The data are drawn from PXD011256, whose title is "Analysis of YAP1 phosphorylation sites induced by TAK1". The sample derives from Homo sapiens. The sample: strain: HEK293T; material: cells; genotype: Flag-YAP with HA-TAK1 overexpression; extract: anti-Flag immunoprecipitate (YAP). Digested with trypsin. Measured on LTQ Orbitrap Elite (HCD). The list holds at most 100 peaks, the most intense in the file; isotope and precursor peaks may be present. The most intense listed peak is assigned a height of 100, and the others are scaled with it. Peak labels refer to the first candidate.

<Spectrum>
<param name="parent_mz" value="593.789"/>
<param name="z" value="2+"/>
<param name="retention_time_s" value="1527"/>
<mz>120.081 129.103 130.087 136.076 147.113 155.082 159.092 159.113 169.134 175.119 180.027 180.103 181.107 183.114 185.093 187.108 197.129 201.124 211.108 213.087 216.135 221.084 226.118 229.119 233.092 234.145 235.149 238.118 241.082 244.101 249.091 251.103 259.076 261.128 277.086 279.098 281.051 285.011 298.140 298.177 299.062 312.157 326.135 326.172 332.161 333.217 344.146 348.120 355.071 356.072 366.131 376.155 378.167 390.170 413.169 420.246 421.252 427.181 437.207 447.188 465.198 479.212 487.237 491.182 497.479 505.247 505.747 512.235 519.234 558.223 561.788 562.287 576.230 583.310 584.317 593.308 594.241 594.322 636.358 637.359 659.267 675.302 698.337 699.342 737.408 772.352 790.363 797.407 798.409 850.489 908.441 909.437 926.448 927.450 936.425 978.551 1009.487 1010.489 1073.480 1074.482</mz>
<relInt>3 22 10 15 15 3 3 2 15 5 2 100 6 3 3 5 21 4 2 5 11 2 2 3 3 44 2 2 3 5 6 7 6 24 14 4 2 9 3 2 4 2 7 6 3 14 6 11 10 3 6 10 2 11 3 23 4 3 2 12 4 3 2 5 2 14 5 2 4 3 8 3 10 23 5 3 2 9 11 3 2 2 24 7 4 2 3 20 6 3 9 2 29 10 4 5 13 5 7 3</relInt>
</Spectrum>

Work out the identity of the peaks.
129.10 y1-H2O; 130.09 y1-NH3; 136.08 imm(Y); 147.11 y1; 197.13 b2-CH4SO; 216.14 y2-H2O; 234.15 y2; 235.15 y2 isotope; 261.13 b2; 326.14 int(EVD-H2O); 326.17 b3-CH4SO; 333.22 y3; 344.15 int(EVD); 348.12 int(DYS-H2O); 366.13 int(DYS); 376.16 int(M[Oxidation]EV); 378.17 int(VDY); 390.17 b3; 420.25 y4; 421.25 y4 isotope; 437.21 int(YSVS); 465.20 int(VDYS); 491.18 int(M[Oxidation]EVD); 561.79 precursor-CH4SO++; 562.29 precursor-CH4SO++ isotope; 583.31 y5; 584.32 y5 isotope; 698.34 y6; 699.34 y6 isotope; 790.36 b7-CH4SO; 797.41 y7; 798.41 y7 isotope; 908.44 y8-H2O; 909.44 y8-H2O isotope; 926.45 y8; 927.45 y8 isotope; 1009.49 y9-CH4SO; 1010.49 y9-CH4SO isotope; 1073.48 y9; 1074.48 y9 isotope

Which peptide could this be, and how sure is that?
IM[Oxidation]EVDYSVSK
Est. probability: 0.99

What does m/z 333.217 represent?
The peak at m/z 333.217 is y3: the last 3 residues (VSK), charge 1+.

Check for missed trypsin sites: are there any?
None present.

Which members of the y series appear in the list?
y1, y2, y3, y4, y5, y6, y7, y8 and y9.